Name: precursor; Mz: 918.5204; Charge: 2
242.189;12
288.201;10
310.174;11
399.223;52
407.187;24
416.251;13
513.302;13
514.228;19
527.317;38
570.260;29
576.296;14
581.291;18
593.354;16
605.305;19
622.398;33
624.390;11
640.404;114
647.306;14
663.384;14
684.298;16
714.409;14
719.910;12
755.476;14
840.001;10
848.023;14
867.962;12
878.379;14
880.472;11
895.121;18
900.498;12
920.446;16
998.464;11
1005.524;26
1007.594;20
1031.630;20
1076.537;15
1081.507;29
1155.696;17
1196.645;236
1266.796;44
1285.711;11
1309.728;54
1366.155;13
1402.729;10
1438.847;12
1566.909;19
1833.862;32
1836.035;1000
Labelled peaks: 570.260 is y4, 1196.645 is y10, 1309.728 is y11 +L, 399.223 is b3 +[Carbamidomethyl]-VLE, 527.317 is b4 +K, 640.404 is b5 +L, 1266.796 is b11, 622.398 is b5-H2O, 242.189 is a2, 1836.035 is parent
Potential peptides:
- [Carbamidomethyl]-VLEKLPGLVFLYMEK: 0.35
Neutral mass: 1835.026 Da

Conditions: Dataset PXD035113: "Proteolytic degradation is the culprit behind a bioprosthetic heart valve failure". Biological source: Homo sapiens. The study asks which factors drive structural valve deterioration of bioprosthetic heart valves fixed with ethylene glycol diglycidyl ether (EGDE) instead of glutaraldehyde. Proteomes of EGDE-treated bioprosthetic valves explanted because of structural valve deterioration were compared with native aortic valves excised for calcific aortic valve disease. The protease here was trypsin. Instrument of acquisition: maXis.